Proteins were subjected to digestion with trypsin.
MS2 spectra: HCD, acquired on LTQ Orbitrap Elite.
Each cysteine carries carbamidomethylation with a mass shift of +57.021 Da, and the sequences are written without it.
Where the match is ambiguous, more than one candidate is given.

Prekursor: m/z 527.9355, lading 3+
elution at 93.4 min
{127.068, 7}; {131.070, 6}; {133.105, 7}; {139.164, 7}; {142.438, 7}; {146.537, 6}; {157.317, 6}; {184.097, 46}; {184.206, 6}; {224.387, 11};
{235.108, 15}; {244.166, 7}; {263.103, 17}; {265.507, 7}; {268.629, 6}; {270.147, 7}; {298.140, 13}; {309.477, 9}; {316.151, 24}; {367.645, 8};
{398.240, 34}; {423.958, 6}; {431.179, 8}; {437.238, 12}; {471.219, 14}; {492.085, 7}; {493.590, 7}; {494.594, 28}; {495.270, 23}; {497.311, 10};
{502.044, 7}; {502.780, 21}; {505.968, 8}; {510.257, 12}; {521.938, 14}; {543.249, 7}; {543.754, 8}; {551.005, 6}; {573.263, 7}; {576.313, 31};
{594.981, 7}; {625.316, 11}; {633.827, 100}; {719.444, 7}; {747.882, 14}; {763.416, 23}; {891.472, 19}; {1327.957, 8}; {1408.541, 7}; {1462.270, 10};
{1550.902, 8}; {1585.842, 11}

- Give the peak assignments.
  244.166 y2, 398.240 y4, 497.311 y5, 763.416 y7, 891.472 y8, 502.780 y9^2, 576.313 y10^2, 633.827 y11^2, 747.882 y12^2, 316.151 b2, 431.179 b3, 543.249 b8^2, 437.238 y8-18^2, 625.316 y11-17^2, 298.140 b2-18, 521.938 precursor-18^3, 235.108 DF-28 internal, 263.103 DF internal, 543.754 b8^2 13C

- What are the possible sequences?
  SK[Succinyl]DFIQEHVPGPK (90%)

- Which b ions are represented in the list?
  b2, b3 and b8.

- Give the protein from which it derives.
  NADH-cytochrome b5 reductase 2 (MCR1, P36060), residues 243 to 255.